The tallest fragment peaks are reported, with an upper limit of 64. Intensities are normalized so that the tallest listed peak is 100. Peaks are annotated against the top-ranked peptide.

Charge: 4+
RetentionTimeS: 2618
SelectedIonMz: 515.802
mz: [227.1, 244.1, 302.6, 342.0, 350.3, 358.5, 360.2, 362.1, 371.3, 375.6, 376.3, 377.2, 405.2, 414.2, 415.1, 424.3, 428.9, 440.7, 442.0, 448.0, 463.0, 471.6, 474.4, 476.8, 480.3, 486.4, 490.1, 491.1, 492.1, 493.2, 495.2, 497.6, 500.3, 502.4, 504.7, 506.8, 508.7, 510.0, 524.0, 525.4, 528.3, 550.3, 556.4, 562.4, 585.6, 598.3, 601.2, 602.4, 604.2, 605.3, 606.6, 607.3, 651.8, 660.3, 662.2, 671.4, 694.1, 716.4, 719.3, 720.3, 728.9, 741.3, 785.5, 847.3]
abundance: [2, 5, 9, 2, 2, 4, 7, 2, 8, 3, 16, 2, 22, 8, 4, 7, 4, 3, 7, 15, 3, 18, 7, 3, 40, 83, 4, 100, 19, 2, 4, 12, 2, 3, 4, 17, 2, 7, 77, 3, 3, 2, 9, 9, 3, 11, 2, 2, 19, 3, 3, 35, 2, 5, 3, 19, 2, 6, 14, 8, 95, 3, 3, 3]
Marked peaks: y3^2 = 302.6, b5^2 = 371.3, y1 = 376.3, y1+i = 377.2, b2 = 414.2, y2 = 491.1, y2+i = 492.1, b7-H2O^2 = 598.3, y3 = 604.2, y3+i = 605.3, b7^2 = 607.3, y7^2 = 660.3, b8^2 = 671.4, y4 = 719.3, b9^2 = 728.9, b5 = 741.3, b10^2 = 785.5, y5 = 847.3
Candidate: (+229.16)-LATPEDK(+229.16)QDIDK(+229.16) 99%
Molecular formula: C82[13C]12H157N18[15N]3O29; Calculated mass: 2059.1770 Da; Backbone bonds with an ion: 7 of 11; Organism: Mus musculus; Neutral mass: 2059.179 Da

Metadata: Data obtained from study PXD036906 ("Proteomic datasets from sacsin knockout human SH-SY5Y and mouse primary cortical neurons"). Sample from Mus musculus. The digesting enzyme was trypsin. Fragmentation mode: CID. MS2 resolution: low (0.5 m/z tolerance).